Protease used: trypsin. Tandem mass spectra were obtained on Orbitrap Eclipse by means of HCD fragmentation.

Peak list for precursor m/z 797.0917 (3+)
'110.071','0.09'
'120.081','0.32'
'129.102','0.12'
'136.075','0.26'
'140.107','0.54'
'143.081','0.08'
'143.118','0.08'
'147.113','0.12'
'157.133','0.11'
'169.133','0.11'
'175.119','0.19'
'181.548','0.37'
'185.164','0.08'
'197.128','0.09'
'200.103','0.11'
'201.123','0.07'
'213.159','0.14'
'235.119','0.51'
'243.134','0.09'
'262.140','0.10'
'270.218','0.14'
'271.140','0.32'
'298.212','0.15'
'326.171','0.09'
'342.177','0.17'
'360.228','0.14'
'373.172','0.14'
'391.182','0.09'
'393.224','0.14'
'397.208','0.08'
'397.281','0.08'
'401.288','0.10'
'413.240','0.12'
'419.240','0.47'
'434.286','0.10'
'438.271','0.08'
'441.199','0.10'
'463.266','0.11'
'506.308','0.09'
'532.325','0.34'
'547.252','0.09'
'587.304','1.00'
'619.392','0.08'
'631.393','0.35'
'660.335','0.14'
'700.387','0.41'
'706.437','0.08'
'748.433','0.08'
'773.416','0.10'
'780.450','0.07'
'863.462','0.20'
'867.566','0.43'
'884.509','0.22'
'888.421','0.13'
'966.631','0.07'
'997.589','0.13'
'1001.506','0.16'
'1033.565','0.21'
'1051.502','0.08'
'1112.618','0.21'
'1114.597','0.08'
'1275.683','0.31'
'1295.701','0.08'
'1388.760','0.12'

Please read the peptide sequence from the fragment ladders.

Precursor m/z = 797.0917, charge = 3+, neutral mass = 2388.253 Da.

y series, reading in from the C-terminus, initial value water plus a proton (19.018):
y1 147.113: +128.095 = K
y2 262.140: +115.027 = D
y3 391.182: +129.042 = E
y5 587.304: +196.122 = a mass that would fit P + V
y6 700.387: +113.083 = L/I
y(n) 884.509: +184.122 = a mass that would fit A + L/I
y(n) 997.589: +113.080 = L/I
y(n) 1112.618: +115.029 = D
y(n) 1275.683: +163.065 = Y
y(n) 1388.760: +113.077 = L/I
Remainder from the last y ion to MH+: 1000.50 = an unread stretch

The b-ion series, read from the N-terminus, with a start of 1.007 (one proton):
b2 143.081: +142.074 = possibly A + A
b3 271.140: +128.059 = Q
b4 342.177: +71.037 = A
b(n) 888.421: +546.244 = an unread stretch
b(n) 1001.506: +113.085 = L/I
b(n) 1114.597: +113.091 = L/I

What the steps support is (142.074 Da)QA(546.244 Da)LLYDL(184.122 Da)L(196.122 Da)EDK; they leave the rest open. L = Leu or Ile.

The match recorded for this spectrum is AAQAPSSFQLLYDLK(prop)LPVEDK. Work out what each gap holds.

AA accounts for the 142.074 gap (calc. 142.074).
PSSFQ accounts for the 546.244 gap (calc. 546.244).
K(prop) accounts for the 184.122 gap (calc. 184.121).
PV accounts for the 196.122 gap (calc. 196.121).
The whole peptide comes to 2388.258 Da, against 2388.253 measured.

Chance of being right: 0.90
Explained peaks:
120.08 immonium F
129.10 y_1-H2O
136.08 immonium Y
143.08 b_2
147.11 y_1
262.14 y_2
271.14 b_3
326.17 internal-PVE
342.18 b_4
373.17 y_3-H2O
391.18 y_3
413.24 internal-DLK(prop)
441.20 internal-PVED
547.25 internal-PSSFQ
587.30 y_5
660.34 internal-PSSFQL
700.39 y_6
773.42 y_20 3+
884.51 y_7
888.42 b_9
997.59 y_8
1001.51 b_10
1112.62 y_9
1114.60 b_11
1275.68 y_10
1388.76 y_11